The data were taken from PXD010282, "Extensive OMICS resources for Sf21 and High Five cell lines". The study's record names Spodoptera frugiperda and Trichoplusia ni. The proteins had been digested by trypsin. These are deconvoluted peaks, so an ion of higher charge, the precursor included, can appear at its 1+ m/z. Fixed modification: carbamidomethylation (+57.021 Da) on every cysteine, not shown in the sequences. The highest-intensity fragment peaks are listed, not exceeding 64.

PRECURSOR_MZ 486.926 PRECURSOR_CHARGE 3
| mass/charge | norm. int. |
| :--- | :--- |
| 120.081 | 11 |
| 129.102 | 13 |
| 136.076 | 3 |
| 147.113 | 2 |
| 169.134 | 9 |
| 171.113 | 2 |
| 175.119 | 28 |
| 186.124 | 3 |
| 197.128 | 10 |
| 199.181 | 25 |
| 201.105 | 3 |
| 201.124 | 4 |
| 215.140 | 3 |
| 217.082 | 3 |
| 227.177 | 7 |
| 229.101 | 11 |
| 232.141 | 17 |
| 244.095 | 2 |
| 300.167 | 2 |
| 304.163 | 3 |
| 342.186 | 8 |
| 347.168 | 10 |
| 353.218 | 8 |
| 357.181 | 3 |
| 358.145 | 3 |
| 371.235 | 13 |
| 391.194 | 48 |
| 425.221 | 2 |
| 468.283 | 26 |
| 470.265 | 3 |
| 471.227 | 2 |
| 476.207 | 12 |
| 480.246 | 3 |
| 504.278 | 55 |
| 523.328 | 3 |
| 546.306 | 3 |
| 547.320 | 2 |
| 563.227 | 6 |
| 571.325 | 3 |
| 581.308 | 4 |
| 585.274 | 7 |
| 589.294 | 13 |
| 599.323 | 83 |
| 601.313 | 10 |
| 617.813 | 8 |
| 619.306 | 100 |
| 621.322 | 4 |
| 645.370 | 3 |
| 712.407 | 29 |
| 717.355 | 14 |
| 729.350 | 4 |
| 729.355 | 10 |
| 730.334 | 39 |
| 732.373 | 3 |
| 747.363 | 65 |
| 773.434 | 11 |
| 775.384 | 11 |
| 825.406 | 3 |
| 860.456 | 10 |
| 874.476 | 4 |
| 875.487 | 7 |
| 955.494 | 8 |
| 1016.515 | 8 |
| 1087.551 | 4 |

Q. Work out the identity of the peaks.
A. [(175.12, "y1"), (304.16, "y2"), (391.19, "y3"), (504.28, "y4"), (619.31, "y5"), (747.36, "y6"), (860.46, "y7"), (468.28, "b4"), (599.32, "b5"), (300.17, "b5(2+)"), (712.41, "b6"), (955.49, "b8"), (729.36, "y6-H2O"), (730.33, "y6-NH3"), (353.22, "b3-H2O"), (581.31, "b5-H2O"), (571.33, "a5"), (201.11, "int(PM-CO)"), (201.12, "int(IS)"), (217.08, "int(SE)"), (229.10, "int(PM)"), (244.10, "int(QD)"), (342.19, "int(PMI)"), (357.18, "int(IQD)"), (358.15, "int(EPM)"), (470.27, "int(IQDI)"), (471.23, "int(IEPM)"), (585.27, "int(PMIQD)")]

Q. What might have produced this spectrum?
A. KIEPMIQDISER (confidence 0.99)